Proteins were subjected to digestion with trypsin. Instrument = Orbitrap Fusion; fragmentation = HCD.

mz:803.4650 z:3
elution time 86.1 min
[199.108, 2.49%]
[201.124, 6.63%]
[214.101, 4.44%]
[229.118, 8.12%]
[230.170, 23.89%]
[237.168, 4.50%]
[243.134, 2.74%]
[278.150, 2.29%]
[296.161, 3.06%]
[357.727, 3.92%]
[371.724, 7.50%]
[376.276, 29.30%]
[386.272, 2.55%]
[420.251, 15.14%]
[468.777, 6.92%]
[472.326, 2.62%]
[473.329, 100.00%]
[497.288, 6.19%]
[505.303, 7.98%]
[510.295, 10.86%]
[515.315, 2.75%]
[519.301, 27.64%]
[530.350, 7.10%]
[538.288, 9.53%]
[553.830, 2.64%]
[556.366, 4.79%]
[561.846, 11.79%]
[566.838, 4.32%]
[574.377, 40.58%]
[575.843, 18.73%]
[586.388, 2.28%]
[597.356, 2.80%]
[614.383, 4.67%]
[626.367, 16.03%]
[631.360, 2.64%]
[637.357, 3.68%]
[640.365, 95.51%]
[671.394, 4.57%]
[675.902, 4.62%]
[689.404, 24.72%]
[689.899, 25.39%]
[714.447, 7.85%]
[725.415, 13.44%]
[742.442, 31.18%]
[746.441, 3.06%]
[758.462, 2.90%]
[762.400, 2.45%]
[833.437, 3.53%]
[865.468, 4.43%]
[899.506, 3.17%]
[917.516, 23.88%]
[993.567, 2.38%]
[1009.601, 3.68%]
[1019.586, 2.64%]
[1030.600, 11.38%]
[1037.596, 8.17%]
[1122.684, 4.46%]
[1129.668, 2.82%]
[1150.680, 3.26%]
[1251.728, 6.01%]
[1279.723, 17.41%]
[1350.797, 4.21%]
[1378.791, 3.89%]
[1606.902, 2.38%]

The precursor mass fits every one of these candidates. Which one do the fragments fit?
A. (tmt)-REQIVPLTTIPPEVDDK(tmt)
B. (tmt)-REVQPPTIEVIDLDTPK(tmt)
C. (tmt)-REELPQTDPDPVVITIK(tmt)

Answer B: (tmt)-REVQPPTIEVIDLDTPK(tmt).

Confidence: firm
Fragment ions:
| m/z | ion |
|---|---|
| 376.276 | y(1) |
| 473.329 | y(2) |
| 237.168 | y(2)(2+) |
| 574.377 | y(3) |
| 689.404 | y(4) |
| 917.516 | y(6) |
| 1030.600 | y(7) |
| 1129.668 | y(8) |
| 386.272 | b(1) |
| 515.315 | b(2) |
| 614.383 | b(3) |
| 742.442 | b(4) |
| 371.724 | b(4)(2+) |
| 420.251 | b(5)(2+) |
| 468.777 | b(6)(2+) |
| 1037.596 | b(7) |
| 519.301 | b(7)(2+) |
| 1150.680 | b(8) |
| 575.843 | b(8)(2+) |
| 1279.723 | b(9) |
| 640.365 | b(9)(2+) |
| 1378.791 | b(10) |
| 689.899 | b(10)(2+) |
| 746.441 | b(11)(2+) |
| 1606.902 | b(12) |
| 556.366 | y(3)-H2O |
| 671.394 | y(4)-H2O |
| 899.506 | y(6)-H2O |
| 597.356 | b(3)-NH3 |
| 725.415 | b(4)-NH3 |
| 1019.586 | b(7)-H2O |
| 510.295 | b(7)-H2O(2+) |
| 566.838 | b(8)-H2O(2+) |
| 631.360 | b(9)-H2O(2+) |
| 586.388 | a(3) |
| 714.447 | a(4) |
| 1009.601 | a(7) |
| 1122.684 | a(8) |
| 1251.728 | a(9) |
| 1350.797 | a(10) |
| 199.108 | int(PT) |
| 201.124 | int(EV-CO) |
| 229.118 | int(EV) |
| 243.134 | int(IE) |
| 278.150 | int(PPT-H2O) |
| 296.161 | int(PPT) |
| 538.288 | int(PPTIE) |
| 637.357 | int(PPTIEV) |
| 230.170 | intact tag |